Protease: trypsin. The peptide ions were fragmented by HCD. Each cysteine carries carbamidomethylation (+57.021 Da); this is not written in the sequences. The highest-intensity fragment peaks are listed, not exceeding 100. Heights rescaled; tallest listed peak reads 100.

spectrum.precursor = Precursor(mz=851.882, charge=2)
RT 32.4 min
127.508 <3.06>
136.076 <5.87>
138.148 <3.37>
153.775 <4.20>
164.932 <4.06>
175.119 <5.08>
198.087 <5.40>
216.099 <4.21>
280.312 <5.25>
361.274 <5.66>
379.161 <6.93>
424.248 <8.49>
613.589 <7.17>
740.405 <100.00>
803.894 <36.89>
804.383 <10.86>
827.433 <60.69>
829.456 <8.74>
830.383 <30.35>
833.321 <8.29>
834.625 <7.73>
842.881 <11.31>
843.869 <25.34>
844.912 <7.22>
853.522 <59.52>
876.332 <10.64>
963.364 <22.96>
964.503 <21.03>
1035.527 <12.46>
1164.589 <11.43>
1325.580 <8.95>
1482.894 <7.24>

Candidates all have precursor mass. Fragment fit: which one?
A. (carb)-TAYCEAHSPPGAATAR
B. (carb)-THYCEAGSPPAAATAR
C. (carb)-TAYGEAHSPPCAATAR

Option: A; peptide: (carb)-TAYCEAHSPPGAATAR. Per candidate, the matched b and y ions number 10 for A, 1 for B and 3 for C.

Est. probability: 99%
Peak labels:
175.119,y1
740.405,y8
827.433,y9
964.503,y10
1035.527,y11
1164.589,y12
216.099,b2
379.161,b3
876.332,b7
963.364,b8
198.087,b2-H2O
842.881,p-H2O 2+
136.076,Y immonium